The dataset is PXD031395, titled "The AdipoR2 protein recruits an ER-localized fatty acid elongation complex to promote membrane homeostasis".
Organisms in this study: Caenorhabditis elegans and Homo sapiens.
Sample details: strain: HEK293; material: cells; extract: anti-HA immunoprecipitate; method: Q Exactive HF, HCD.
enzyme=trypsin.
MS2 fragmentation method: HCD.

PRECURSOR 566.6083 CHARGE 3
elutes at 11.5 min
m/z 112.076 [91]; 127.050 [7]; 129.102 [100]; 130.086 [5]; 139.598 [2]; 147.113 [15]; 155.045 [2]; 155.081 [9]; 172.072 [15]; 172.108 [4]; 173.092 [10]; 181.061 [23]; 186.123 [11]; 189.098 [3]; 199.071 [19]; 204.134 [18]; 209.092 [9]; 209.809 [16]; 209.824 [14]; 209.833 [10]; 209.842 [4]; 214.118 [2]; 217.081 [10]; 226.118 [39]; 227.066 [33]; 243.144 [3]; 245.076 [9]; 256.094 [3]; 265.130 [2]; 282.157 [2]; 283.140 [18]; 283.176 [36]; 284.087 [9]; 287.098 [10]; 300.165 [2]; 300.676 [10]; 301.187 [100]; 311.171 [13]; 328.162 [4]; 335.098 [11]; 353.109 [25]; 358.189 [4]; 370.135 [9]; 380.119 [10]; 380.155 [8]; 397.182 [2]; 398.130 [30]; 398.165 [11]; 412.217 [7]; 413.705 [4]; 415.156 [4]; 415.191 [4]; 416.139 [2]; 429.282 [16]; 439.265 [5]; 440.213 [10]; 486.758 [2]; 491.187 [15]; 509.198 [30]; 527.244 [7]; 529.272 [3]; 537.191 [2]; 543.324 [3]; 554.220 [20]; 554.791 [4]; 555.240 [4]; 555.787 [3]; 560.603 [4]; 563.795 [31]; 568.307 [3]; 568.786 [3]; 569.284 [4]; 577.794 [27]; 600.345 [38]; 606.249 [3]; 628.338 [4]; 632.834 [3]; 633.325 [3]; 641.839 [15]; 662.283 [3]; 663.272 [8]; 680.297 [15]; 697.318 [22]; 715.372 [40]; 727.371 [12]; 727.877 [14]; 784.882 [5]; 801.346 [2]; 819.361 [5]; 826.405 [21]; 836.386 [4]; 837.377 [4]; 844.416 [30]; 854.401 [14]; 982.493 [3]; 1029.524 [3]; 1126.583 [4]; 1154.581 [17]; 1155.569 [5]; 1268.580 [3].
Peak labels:
* 147.113 = y1+ +K
* 204.134 = y2+ +G
* 301.187 = y3+ +P
* 429.282 = y4+ +K
* 543.324 = y5+ +N
* 600.345 = y6+ +G
* 300.676 = y6++
* 715.372 = y7+ +D
* 358.189 = y7++
* 844.416 = y8+ +E
* 529.272 = y10++ +GK[Formyl]
* 1154.581 = y11+ +P
* 577.794 = y11++
* 641.839 = y12++ +K
* 727.371 = y14++ +GN
* 784.882 = y15++ +D
* 245.076 = b2+ +ED
* 416.139 = b4+ +GN
* 854.401 = b8+
* 129.102 = y1-H2O+
* 130.086 = y1-NH3+
* 186.123 = y2-H2O+
* 283.176 = y3-H2O+
* 826.405 = y8-H2O+
* 413.705 = y8-H2O++
* 982.493 = y9-H2O+
* 568.786 = y11-H2O++
* 569.284 = y11-NH3++
* 632.834 = y12-H2O++
* 633.325 = y12-NH3++
* 227.066 = b2-H2O+
* 284.087 = b3-H2O+
* 398.130 = b4-H2O+
* 680.297 = b7-H2O+
* 836.386 = b8-H2O+
* 837.377 = b8-NH3+
* 217.081 = a2+
* 560.603 = p-H2O+++
* 155.081 = internal PG
* 172.072 = internal GN
* 214.118 = internal GK[Formyl]
* 243.144 = internal NK
* 287.098 = internal DGN
* 300.165 = internal GNK
* 311.171 = internal PGK[Formyl]
* 415.191 = internal DGNK
* 439.265 = internal KPGK[Formyl]
* 440.213 = internal PGK[Formyl]E
* 555.240 = internal PGK[Formyl]ED
* 727.877 = y14++ isotope
Leading candidate: EDGNKPGK[Formyl]EDGNKPGK, 60%; EDGNK[Formyl]PGKEDGNKPGK, 25%
Protein match: Immunoglobulin G-binding protein A (spa, P38507)
Taxon: Staphylococcus aureus
Observed mass: 1696.803 Da